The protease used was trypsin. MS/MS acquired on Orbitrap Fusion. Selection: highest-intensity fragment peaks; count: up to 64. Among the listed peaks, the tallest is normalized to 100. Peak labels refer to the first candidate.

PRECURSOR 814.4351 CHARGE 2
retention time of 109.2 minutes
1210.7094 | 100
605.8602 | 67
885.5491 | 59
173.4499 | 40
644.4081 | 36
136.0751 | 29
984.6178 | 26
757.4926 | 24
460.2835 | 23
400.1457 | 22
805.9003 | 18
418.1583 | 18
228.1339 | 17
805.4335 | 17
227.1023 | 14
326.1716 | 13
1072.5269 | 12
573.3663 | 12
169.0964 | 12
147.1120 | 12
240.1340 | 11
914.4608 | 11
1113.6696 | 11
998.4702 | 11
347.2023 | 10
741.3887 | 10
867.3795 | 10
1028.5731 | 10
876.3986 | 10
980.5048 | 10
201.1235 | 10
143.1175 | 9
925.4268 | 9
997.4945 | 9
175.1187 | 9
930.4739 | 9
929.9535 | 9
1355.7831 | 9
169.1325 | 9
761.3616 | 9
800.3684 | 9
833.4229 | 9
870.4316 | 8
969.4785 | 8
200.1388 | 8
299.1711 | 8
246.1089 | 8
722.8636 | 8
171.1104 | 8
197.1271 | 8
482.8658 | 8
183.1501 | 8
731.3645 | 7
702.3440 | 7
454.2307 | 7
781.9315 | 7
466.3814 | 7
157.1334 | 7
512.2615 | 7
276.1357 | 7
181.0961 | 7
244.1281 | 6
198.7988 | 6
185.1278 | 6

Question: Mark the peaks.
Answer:
175.1187 → y1
347.2023 → y3
460.2835 → y4
573.3663 → y5
644.4081 → y6
757.4926 → y7
885.5491 → y8
984.6178 → y9
1113.6696 → y10
1210.7094 → y11
605.8602 → y11^2
418.1583 → b5
400.1457 → b5-H2O
246.1089 → a3
805.4335 → p-H2O^2
157.1334 → int(IA-CO)
185.1278 → int(IA)
200.1388 → int(VQ-CO)
227.1023 → int(PE)
228.1339 → int(VQ)
326.1716 → int(PEV)
454.2307 → int(PEVQ)

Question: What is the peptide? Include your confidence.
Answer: GDTGSPEVQIAILTAR (confidence 99%)

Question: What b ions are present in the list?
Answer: b5.